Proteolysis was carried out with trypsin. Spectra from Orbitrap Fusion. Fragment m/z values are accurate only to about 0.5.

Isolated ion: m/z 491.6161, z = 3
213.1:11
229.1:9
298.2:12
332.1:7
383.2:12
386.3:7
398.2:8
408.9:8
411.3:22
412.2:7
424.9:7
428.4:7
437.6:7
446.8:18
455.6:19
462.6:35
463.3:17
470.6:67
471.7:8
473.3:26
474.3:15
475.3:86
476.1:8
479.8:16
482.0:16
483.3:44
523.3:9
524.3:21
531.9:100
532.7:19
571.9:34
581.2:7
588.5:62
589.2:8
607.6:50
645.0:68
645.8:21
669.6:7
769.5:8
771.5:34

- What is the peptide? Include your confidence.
  SPLLLGPHNAANIR [0.99]

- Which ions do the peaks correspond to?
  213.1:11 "none"
229.1:9 "none"
298.2:12 "b3"
332.1:7 "none"
383.2:12 "none"
386.3:7 "none"
398.2:8 "y7^2"
408.9:8 "none"
411.3:22 "b4"
412.2:7 "b4+i"
424.9:7 "none"
428.4:7 "none"
437.6:7 "none"
446.8:18 "y8^2"
455.6:19 "none"
462.6:35 "y13^3"
463.3:17 "none"
470.6:67 "none"
471.7:8 "none"
473.3:26 "y4"
474.3:15 "none"
475.3:86 "y9^2"
476.1:8 "none"
479.8:16 "none"
482.0:16 "none"
483.3:44 "none"
523.3:9 "none"
524.3:21 "b5"
531.9:100 "y10^2"
532.7:19 "none"
571.9:34 "none"
581.2:7 "b6"
588.5:62 "y11^2"
589.2:8 "none"
607.6:50 "none"
645.0:68 "y12^2"
645.8:21 "none"
669.6:7 "none"
769.5:8 "none"
771.5:34 "none"

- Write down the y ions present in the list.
  y4, y7, y8, y9, y10, y11, y12 and y13.

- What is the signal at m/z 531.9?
  The peak at m/z 531.9 is assigned to y10^2, which represents the last 10 residues (LGPHNAANIR), charge 2+.

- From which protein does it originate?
  BURP domain-containing protein (KP509_36G049100, A0A8T2QCQ8), residues 297 to 310.

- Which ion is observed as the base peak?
  m/z: 531.9 | Ion: y10^2 | Description: the last 10 residues (LGPHNAANIR), charge 2+